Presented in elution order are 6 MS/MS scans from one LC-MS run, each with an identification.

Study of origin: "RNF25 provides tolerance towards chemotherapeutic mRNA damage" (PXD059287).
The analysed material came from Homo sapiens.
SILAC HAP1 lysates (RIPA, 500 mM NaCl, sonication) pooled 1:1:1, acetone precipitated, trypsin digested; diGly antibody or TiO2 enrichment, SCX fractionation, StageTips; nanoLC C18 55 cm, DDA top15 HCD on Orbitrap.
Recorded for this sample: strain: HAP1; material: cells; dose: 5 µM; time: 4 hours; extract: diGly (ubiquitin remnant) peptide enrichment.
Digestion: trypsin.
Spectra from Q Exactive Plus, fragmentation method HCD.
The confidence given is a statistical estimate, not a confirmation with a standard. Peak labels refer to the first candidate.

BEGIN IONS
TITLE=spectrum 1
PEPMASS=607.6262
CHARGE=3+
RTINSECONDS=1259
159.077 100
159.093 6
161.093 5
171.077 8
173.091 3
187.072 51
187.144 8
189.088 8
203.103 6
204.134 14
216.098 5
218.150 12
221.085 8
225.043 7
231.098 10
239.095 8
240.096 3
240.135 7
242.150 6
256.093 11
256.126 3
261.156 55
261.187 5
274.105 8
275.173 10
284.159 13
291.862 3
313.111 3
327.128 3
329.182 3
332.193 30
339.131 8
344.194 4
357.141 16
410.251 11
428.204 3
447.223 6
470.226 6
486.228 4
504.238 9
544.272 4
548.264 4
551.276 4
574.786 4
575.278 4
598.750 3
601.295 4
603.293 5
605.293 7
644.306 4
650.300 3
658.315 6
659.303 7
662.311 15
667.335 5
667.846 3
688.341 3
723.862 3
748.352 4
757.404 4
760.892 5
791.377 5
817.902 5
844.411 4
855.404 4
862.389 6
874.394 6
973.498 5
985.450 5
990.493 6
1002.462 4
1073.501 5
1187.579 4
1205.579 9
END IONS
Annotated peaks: y1+ +K(gg) at 261.156, y2+ +A at 332.193, y3+ +D at 447.223, y4+ +G at 504.238, y5+ +T at 605.293, y6+ +G at 662.311, y8+ +AE at 862.389, y9+ +K at 990.493, y11+ +SQ at 1205.579, y11++ at 603.293, y13++ +LQ at 723.862, y15++ +ST at 817.902, b2+ +DA at 187.072, b3+ +S at 274.105, y4-H2O+ at 486.228, y6-H2O+ at 644.306, y11-H2O+ at 1187.579, y12-H2O++ at 658.315, y16-H2O++ at 844.411, b3-H2O+ at 256.093, b4-H2O+ at 357.141, b5-H2O+ at 470.226, a2+ at 159.077, internal ST-CO at 161.093, internal ST-H2O at 171.077, internal ST at 189.088, internal QS at 216.098, internal LQ at 242.150, internal LQS at 329.182, internal SQK at 344.194
Peptide call: DASTLQSQKAEGTGDAK(gg)
Probability: 99%
Not ruled out: none
Theoretical neutral mass: 1819.8548 Da
Organism: Homo sapiens
Residues whose order the peaks leave open: D1-A2, L5-Q6, S7-Q8, A10-E11

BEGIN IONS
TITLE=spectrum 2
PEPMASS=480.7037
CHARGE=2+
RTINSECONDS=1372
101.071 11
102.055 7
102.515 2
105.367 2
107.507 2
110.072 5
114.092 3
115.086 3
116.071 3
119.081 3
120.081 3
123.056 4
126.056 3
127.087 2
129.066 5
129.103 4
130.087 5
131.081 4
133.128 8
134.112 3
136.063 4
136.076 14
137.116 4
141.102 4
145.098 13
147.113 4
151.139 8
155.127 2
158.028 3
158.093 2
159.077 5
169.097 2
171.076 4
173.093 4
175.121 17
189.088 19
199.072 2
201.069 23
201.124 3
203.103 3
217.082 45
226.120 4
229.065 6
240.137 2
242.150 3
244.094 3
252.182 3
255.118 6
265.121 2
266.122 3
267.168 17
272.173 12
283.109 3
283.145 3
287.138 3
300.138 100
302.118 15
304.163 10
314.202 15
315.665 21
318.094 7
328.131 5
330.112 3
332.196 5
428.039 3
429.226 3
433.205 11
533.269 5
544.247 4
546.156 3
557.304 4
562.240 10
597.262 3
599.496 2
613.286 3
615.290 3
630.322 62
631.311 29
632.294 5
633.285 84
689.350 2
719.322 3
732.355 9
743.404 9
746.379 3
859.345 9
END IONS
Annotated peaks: y1+ +R at 175.121, y2+ +E at 304.163, y3+ +E at 433.205, y4+ +E at 562.240, y5+ +A at 633.285, y6+ +V at 732.355, b2+ +C[+125.0477]V at 328.131, y1-NH3+ at 158.093, y2-NH3+ at 287.138, y4-H2O+ at 544.247, a1+ at 201.069, a2+ at 300.138, Imm-E at 102.055
Peptide call: C[+125.0477]VAEEER
Probability: 90%
Not ruled out: none
Organism: Homo sapiens

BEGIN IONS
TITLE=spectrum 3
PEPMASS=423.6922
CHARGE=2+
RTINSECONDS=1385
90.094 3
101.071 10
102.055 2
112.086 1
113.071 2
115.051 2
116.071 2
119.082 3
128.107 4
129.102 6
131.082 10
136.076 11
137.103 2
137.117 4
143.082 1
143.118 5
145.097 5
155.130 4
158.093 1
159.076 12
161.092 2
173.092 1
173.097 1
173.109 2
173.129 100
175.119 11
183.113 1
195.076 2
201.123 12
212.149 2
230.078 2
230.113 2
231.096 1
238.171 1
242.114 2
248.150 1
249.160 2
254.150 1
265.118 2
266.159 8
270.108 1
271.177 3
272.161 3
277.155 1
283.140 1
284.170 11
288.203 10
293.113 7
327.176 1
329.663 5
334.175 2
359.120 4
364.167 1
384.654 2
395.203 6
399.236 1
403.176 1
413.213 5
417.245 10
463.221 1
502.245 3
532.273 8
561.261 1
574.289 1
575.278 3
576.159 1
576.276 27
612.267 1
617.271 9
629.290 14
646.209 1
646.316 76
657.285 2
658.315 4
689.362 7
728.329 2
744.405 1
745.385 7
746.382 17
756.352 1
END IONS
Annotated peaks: y1+ +R at 175.119, y2+ +C[+125.0477] at 403.176, y3+ +V at 502.245, y4+ +D at 617.271, b2+ +TG at 159.076, b3+ +A at 230.113, y1-NH3+ at 158.093, y6-H2O++ at 364.167, a2+ at 131.082, Imm-R-NH3 at 112.086
Peptide call: TGADVC[+125.0477]R
Probability: 90%
Not ruled out: none
Organism: Homo sapiens

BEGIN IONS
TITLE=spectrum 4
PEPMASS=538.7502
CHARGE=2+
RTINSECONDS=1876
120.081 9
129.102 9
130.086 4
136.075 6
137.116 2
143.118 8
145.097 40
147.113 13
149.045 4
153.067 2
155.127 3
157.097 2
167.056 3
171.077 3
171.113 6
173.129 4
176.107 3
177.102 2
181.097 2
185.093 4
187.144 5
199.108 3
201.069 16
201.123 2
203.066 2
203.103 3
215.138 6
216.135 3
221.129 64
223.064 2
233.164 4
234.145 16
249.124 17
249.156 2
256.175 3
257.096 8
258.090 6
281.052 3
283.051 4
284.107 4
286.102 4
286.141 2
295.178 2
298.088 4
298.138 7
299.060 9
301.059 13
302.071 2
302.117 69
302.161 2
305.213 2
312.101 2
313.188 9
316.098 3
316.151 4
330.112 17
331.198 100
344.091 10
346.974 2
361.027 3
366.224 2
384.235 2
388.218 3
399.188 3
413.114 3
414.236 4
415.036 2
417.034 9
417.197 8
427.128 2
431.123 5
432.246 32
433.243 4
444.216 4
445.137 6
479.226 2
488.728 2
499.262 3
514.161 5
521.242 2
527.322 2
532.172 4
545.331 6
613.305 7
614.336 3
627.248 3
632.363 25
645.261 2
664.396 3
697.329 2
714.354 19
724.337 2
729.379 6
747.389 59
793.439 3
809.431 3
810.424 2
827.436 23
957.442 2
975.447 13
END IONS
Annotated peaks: y1+ +K at 147.113, y2+ +S at 234.145, y3+ +P at 331.198, y4+ +T at 432.246, y5+ +I at 545.331, y6+ +S at 632.363, y7+ +D at 747.389, y8+ +C[+125.0477] at 975.447, b2+ +TC[+125.0477] at 330.112, b3+ +D at 445.137, b4+ +S at 532.172, b5+ +I at 645.261, y1-H2O+ at 129.102, y1-NH3+ at 130.086, y2-H2O+ at 216.135, y3-H2O+ at 313.188, y4-H2O+ at 414.236, y5-H2O+ at 527.322, y7-H2O+ at 729.379, y8-H2O+ at 957.442, y8-H2O++ at 479.226, b2-H2O+ at 312.101, b3-H2O+ at 427.128, b4-H2O+ at 514.161, b5-H2O+ at 627.248, a2+ at 302.117, internal PS-CO at 157.097, internal TP-CO at 171.113, internal SI-CO at 173.129, internal TP-H2O at 181.097, internal PS at 185.093, internal IT-CO at 187.144, internal TP at 199.108, internal SI at 201.123, internal DS at 203.066, internal IT at 215.138, internal TPS at 286.141, internal DSI-H2O at 298.138, internal C[+125.0477]D-CO at 316.098, internal DSI at 316.151, internal C[+125.0477]D at 344.091, internal C[+125.0477]DS-H2O at 413.114, internal DSIT at 417.197, internal C[+125.0477]DS at 431.123
Peptide call: TC[+125.0477]DSITPSK
Probability: 90%
Not ruled out: none
Organism: Homo sapiens

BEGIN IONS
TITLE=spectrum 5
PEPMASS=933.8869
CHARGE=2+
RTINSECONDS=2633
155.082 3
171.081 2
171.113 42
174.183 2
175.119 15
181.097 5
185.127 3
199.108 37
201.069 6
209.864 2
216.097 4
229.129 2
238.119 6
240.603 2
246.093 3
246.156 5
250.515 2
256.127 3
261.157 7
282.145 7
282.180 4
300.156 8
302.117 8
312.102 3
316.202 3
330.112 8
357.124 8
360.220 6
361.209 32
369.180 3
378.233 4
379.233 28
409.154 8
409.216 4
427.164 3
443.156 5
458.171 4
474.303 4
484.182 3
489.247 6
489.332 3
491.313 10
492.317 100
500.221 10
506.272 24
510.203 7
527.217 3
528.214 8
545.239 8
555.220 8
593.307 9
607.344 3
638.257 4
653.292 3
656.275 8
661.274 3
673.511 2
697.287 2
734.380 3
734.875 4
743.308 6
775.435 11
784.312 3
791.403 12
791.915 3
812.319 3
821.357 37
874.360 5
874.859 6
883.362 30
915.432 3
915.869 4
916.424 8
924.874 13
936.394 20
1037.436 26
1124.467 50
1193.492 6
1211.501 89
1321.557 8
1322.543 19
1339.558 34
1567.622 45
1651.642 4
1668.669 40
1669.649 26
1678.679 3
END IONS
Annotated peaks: y1+ +R at 175.119, y2+ +A at 246.156, y3+ +Y at 409.216, y4+ +P at 506.272, y5+ +S at 593.307, y6+ +C[+125.0477] at 821.357, y7+ +D at 936.394, y8+ +T at 1037.436, y9+ +S at 1124.467, y10+ +S at 1211.501, y11+ +Q at 1339.558, y12+ +C[+125.0477] at 1567.622, y12++ at 784.312, y13+ +T at 1668.669, y14++ +P at 883.362, b2+ +TP at 199.108, b3+ +T at 300.156, b4+ +C[+125.0477] at 528.214, b5+ +Q at 656.275, b6+ +S at 743.308, y2-NH3+ at 229.129, y4-NH3+ at 489.247, y10-H2O+ at 1193.492, y11-H2O+ at 1321.557, y11-NH3+ at 1322.543, y11-H2O++ at 661.274, y13-NH3+ at 1651.642, y14-H2O++ at 874.360, b2-H2O+ at 181.097, b3-H2O+ at 282.145, b4-H2O+ at 510.203, b5-H2O+ at 638.257, b7-H2O+ at 812.319, a2+ at 171.113, a4+ at 500.221, precursor-H2O++ at 924.874, internal QS at 216.097, internal TC[+125.0477]-CO at 302.117, internal TC[+125.0477]-H2O at 312.102, internal TC[+125.0477] at 330.112, internal C[+125.0477]Q at 357.124, internal PTC[+125.0477]-H2O at 409.154, internal PTC[+125.0477] at 427.164, internal TC[+125.0477]Q at 458.171, internal PTC[+125.0477]Q at 555.220, y14-H2O++ isotope at 874.859
Peptide call: TPTC[+125.0477]QSSTDC[+125.0477]SPYAR
Probability: 90%
Not ruled out: none
Organism: Homo sapiens

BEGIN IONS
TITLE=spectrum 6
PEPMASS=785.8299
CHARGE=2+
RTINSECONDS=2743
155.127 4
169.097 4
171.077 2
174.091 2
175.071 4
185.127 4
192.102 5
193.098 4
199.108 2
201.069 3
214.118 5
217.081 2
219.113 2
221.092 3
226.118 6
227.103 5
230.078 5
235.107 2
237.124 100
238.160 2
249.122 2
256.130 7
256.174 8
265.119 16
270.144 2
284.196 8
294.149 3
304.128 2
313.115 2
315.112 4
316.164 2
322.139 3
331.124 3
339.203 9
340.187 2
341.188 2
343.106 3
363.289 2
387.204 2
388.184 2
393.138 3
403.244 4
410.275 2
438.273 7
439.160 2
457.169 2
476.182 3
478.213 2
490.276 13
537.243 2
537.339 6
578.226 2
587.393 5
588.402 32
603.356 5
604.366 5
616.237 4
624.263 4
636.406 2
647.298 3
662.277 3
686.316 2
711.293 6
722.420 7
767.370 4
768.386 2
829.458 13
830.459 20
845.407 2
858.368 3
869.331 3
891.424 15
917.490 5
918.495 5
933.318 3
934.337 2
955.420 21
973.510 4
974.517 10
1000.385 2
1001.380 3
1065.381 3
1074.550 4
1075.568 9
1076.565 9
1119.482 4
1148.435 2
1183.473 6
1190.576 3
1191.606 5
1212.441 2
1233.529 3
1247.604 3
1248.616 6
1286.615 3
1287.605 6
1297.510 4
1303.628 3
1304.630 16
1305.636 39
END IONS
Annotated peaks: y2+ +M[+15.9949]K at 294.149, y4+ +QD at 537.243, y5+ +S at 624.263, y6+ +S at 711.293, y7+ +F at 858.368, y8+ +P at 955.420, y8++ at 478.213, y9+ +C[+125.0477] at 1183.473, y10+ +N at 1297.510, b2+ +SS at 175.071, b4+ +VN at 388.184, b5+ +C[+125.0477] at 616.237, y6-CH4SO+ at 647.298, y8-CH4SO+ at 891.424, y9-CH4SO+ at 1119.482, b3-H2O+ at 256.130
Peptide call: SSVNC[+125.0477]PFSSQDM[+15.9949]K
Probability: 90%
Not ruled out: none
Organism: Homo sapiens